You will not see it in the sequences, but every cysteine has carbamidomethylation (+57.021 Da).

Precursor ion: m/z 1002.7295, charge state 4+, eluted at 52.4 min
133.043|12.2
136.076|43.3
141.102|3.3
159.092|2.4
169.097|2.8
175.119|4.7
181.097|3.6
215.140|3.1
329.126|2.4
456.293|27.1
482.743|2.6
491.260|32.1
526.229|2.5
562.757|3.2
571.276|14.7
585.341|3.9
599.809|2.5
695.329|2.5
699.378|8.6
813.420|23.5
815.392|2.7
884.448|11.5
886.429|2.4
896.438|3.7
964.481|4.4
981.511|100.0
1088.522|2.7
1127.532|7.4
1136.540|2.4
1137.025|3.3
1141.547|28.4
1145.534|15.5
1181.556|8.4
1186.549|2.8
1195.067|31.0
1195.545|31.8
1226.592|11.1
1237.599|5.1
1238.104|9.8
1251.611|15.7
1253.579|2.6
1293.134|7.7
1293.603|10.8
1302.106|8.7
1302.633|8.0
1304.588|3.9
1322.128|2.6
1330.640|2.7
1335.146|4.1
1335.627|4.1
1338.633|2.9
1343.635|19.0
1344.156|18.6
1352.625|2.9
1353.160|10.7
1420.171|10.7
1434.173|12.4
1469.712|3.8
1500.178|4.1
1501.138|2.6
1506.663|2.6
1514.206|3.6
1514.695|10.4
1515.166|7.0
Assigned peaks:
133.043,C(cam) immonium
136.076,Y immonium
141.102,internal-PA-CO
159.092,W immonium
169.097,internal-PA
175.119,y1
215.140,a2
329.126,internal-CPA
456.293,y4
482.743,y9-NH3^2
491.260,y9^2
526.229,internal-PANNE
562.757,y10-NH3^2
571.276,y10^2
585.341,y5
695.329,b12^2
699.378,y6
813.420,y7
815.392,b15-H2O^2
884.448,y8
964.481,y9-NH3
981.511,y9
1127.532,b10
1136.540,b21-H2O^2
1137.025,b21-NH3^2
1141.547,y10
1145.534,b21^2
1186.549,b22-NH3^2
1195.067,b22^2
1226.592,b11
1251.611,b23^2
1293.134,b24-H2O^2
1293.603,y35^3
1302.106,b24^2
1304.588,y11
1343.635,b25-H2O^2
1344.156,b25-NH3^2
1434.173,b26^2
1469.712,y27^2
1514.206,b27^2
1514.695,b27^2 M+1
Assignment: ELGLREENEGVYNGSWGGRGEVITTYCPANNEPIAR
Estimated probability: 99%
Chemical formula: C171H263N51O59S
Calculated mass: 4006.8868 Da
Intensity explained: 79%
Backbone bonds with an ion: 18 of 35
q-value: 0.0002
Protein: Alpha-aminoadipic semialdehyde dehydrogenase (ALDH7A1, P49419)
Position in protein: 44-79
Species: Homo sapiens
Order not fixed by the main ion series: L2-E9, N13-E21, P33-A35

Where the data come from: Taxonomy: Homo sapiens. Experimental condition: run type: fraction series; material: kidney cortex biopsy, pooled; fraction: gel slice 13. Digestion was done with trypsin. The experiment used Q Exactive HF as its mass spectrometer.